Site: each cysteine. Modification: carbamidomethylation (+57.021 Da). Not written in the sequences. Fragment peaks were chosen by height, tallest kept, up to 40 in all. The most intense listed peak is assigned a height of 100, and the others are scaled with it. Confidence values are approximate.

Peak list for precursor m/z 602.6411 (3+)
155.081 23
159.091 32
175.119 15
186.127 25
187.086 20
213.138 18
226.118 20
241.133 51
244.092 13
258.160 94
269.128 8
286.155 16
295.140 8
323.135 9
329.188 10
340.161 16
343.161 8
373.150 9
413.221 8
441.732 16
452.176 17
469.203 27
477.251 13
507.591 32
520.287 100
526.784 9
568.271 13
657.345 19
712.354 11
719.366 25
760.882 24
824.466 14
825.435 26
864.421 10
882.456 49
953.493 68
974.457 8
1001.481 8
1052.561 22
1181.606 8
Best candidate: WVPGANEVAGPAHPFTR
Posterior probability: 0.99
Modified residues: none; Formula: C83H120N24O22; Error: +0.3 ppm; Protein's organism: Ruegeria pomeroyi; Residues whose order the peaks leave open: W1-V2, G4-N6, P11-A12, P14-T16
Marked peaks:
  175.119 y1
  520.287 y4
  657.345 y5
  825.435 y7
  413.221 y7²⁺
  882.456 y8
  441.732 y8²⁺
  953.493 y9
  477.251 y9²⁺
  1052.561 y10
  526.784 y10²⁺
  1181.606 y11
  712.354 y14²⁺
  760.882 y15²⁺
  507.591 y15³⁺
  286.155 b2
  258.160 a2
  155.081 internal PG
  226.118 internal PGA
  244.092 internal NE
  340.161 internal PGAN
  343.161 internal NEV
  469.203 internal PGANE
  568.271 internal PGANEV
  159.091 immonium W

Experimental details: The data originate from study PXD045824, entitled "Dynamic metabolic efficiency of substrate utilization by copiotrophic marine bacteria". The study's record names Alteromonas macleodii and Ruegeria pomeroyi DSS-3. Conditions of this sample: strain: DSS-3; material: cells; medium: acetate. Digestion was done with trypsin. Recorded on Orbitrap Fusion.